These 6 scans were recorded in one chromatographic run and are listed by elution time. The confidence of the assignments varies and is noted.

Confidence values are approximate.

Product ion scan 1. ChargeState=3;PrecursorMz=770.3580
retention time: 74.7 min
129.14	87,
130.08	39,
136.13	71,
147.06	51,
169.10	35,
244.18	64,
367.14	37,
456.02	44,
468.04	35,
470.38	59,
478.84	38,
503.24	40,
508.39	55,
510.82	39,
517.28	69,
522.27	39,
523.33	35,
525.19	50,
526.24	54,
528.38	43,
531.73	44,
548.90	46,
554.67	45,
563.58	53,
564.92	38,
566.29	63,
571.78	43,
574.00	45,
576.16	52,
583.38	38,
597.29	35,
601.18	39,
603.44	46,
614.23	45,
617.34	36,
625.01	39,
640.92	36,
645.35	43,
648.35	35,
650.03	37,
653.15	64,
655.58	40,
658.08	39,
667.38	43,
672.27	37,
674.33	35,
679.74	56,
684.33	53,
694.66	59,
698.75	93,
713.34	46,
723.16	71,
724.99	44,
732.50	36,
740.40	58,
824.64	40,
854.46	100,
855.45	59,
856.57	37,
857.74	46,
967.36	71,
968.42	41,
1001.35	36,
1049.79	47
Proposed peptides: {"IPAQHTKT[+79.9663]GT[+79.9663]FINSQGTGYK": 0.75, "IPAQHT[+79.9663]KTGT[+79.9663]FINSQGTGYK": 0.15, "IPAQHT[+79.9663]KT[+79.9663]GTFINSQGTGYK": 0.05}
The doubt is over which residue is modified.
Labelled peaks (first sequence): 854.46 (y8) | 967.36 (y9) | 136.13 (Imm-Y) | 653.15 (y6) | 855.45 (y8 13C) | 740.40 (y7) | 147.06 (y1) | 525.19 (y5) | 968.42 (y9 13C) | 367.14 (y3) | 648.35 (b6 or y11++) | 468.04 (y4)

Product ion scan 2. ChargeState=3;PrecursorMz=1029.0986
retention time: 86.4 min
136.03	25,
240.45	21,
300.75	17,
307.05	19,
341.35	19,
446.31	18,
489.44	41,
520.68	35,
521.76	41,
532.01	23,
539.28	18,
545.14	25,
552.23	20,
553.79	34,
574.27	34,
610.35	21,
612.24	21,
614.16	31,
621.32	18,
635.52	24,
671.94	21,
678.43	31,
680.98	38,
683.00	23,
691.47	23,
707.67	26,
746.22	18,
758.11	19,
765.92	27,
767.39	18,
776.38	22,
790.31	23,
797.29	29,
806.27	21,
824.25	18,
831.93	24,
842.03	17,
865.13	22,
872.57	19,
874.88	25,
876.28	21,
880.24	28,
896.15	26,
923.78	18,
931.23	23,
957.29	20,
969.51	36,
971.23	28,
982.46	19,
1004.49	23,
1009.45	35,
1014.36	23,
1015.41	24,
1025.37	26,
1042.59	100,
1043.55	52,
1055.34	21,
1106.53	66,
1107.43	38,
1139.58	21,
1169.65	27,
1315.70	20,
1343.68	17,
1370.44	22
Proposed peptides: {"S[+79.9663]DEEHTFETADAGSSATYPM[+15.9949]QC[+57.0215]SALRK": 0.80, "SDEEHT[+79.9663]FETADAGSSATYPM[+15.9949]QC[+57.0215]SALRK": 0.10}
The doubt is over which residue is modified.
Labelled peaks (first sequence): 1106.53 (y9) | 1107.43 (y9 13C) | 1009.45 (y8) | 574.27 (y5) | 553.79 (y9++) | 614.16 (b10++) | 136.03 (Imm-Y) | 635.52 (y10++) | 1370.44 (y11) | 671.94 (b11++ or y19-H2O+++) | 1055.34 (b8) | 957.29 (b8-H3PO4) | 872.57 (y16++) | 341.35 (b6-H3PO4++)

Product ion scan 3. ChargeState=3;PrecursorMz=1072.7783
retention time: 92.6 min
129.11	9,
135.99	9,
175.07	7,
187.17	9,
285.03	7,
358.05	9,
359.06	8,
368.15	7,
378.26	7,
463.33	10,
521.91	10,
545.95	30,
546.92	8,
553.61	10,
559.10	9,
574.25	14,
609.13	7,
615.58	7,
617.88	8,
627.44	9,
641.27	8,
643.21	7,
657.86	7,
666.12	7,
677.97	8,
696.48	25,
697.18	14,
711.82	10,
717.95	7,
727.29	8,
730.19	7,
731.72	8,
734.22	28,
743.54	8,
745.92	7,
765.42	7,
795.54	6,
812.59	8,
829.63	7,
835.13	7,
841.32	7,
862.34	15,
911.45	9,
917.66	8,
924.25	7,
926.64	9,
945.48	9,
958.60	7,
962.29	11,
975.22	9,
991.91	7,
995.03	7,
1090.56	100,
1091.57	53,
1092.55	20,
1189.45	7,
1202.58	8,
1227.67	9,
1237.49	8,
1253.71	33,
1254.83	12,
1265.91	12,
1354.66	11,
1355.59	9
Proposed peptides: {"M[+15.9949]S[+79.9663]DEEHTFETADAGSSATYPMQC[+57.0215]SALRK": 0.80, "M[+15.9949]SDEEHT[+79.9663]FETADAGSSATYPMQC[+57.0215]SALRK": 0.05}
The doubt is over which residue is modified.
Labelled peaks (first sequence): 1090.56 (y9) | 1091.57 (y9 13C) | 1253.71 (y10) | 545.95 (y9++) | 734.22 (y6) | 696.48 (b12-H3PO4++) | 862.34 (y7) | 574.25 (y5) | 1254.83 (y10 13C) | 1354.66 (y11) | 135.99 (Imm-Y) | 559.10 (b4) | 1355.59 (y11 13C) | 975.22 (b8-H3PO4) | 129.11 (y1-H2O) | 627.44 (y10++) | 677.97 (y11++) | 727.29 (b6-H3PO4) | 731.72 (b13-H3PO4++) | 1202.58 (b9)

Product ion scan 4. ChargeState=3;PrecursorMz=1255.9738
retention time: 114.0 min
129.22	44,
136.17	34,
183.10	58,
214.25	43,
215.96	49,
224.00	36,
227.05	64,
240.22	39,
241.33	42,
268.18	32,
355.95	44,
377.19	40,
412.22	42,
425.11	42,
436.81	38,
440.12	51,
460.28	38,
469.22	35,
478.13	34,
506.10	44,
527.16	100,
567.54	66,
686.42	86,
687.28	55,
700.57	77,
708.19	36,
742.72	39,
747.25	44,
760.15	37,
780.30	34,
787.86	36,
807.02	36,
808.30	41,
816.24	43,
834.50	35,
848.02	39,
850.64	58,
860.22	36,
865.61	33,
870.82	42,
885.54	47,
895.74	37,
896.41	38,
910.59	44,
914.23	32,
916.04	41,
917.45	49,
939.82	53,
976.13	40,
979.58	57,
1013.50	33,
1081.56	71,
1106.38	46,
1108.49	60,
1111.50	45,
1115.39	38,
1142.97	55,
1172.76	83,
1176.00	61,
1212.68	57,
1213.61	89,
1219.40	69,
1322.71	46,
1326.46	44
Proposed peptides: {"KEEVPEPVAGPIVES[+79.9663]SVTEKSPALPQADDPIVETK": 0.20, "KEEVPEPVAGPIVESS[+79.9663]VTEKSPALPQADDPIVETK": 0.15, "KEEVPEPVAGPIVESSVTEKS[+79.9663]PALPQADDPIVETK": 0.10}
The doubt is over which residue is modified.
Labelled peaks (first sequence): 1213.61 (y34+++) | 686.42 (y6) | 567.54 (b11++) | 1212.68 (y11) | 979.58 (b9) | 1326.46 (b25++) | 916.04 (b18-H3PO4++) | 377.19 (y3) | 1115.39 (y10)

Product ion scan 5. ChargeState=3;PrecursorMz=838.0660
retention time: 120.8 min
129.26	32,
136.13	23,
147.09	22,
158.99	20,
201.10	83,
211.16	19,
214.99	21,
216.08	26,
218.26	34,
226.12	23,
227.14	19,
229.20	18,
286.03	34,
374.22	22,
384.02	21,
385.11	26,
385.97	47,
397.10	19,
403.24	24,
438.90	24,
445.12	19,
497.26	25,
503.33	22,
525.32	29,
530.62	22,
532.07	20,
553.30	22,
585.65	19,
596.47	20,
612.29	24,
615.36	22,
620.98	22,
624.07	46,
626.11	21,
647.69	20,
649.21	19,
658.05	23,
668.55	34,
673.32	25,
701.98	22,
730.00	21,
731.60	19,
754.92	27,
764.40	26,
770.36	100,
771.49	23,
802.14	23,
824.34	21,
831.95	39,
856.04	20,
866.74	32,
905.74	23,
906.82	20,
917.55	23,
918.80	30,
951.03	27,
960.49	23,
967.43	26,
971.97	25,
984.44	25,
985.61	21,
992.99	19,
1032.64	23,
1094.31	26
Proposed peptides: {"DISES[+79.9663]PERTVSQADFPGLEGVAK": 0.80, "DISESPERTVS[+79.9663]QADFPGLEGVAK": 0.05, "DIS[+79.9663]ESPERTVSQADFPGLEGVAK": 0.05}
The doubt is over which residue is modified.
Labelled peaks (first sequence): 770.36 (y8) | 201.10 (a2) | 385.97 (y8++) | 831.95 (parent-H2O+++) | 218.26 (y2) | 951.03 (y18++) | 673.32 (y7) | 612.29 (b5) | 1032.64 (y10) | 917.55 (y9) | 771.49 (y8 13C) | 147.09 (y1) | 374.22 (y4) | 503.33 (y5) | 445.12 (b4) | 211.16 (b2-H2O) | 229.20 (b2)

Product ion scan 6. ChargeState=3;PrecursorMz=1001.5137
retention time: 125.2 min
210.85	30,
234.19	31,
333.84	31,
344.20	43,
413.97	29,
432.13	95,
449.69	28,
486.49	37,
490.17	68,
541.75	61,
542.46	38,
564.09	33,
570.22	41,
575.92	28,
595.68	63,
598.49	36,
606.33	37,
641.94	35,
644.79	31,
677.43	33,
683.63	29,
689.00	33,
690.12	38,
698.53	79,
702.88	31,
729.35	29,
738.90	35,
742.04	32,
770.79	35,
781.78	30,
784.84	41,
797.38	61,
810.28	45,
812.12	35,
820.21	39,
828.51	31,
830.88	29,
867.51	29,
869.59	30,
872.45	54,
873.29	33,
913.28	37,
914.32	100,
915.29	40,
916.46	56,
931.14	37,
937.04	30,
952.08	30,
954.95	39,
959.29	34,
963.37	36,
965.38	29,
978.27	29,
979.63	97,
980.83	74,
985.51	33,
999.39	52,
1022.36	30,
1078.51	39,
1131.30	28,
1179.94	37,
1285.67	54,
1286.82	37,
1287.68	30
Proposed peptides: {"RNSLVKVPTVGS[+79.9663]Y[+79.9663]GVAGATLPETIPTSK": 0.30, "RNSLVKVPT[+79.9663]VGS[+79.9663]YGVAGATLPETIPTSK": 0.25, "RNSLVKVPT[+79.9663]VGSY[+79.9663]GVAGATLPETIPTSK": 0.20, "RNSLVKVPTVGS[+79.9663]YGVAGAT[+79.9663]LPETIPTSK": 0.05}
The doubt is over which residue is modified.
Labelled peaks (first sequence): 432.13 (y4) | 698.53 (b6) | 797.38 (b7) | 1285.67 (y13) | 872.45 (y8) | 810.28 (b14++ or b15-H3PO4++) | 570.22 (b5) | 954.95 (y18++) | 820.21 (b23+++) | 1286.82 (y13 13C) | 959.29 (b18++) | 873.29 (y8 13C) | 985.51 (y9) | 234.19 (y2)

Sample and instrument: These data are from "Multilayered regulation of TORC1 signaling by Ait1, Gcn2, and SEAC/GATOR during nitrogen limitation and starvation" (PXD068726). Source species: Saccharomyces cerevisiae. Protease: trypsin. Instrument = Orbitrap Fusion Lumos. MS2 resolution: low (0.5 m/z tolerance).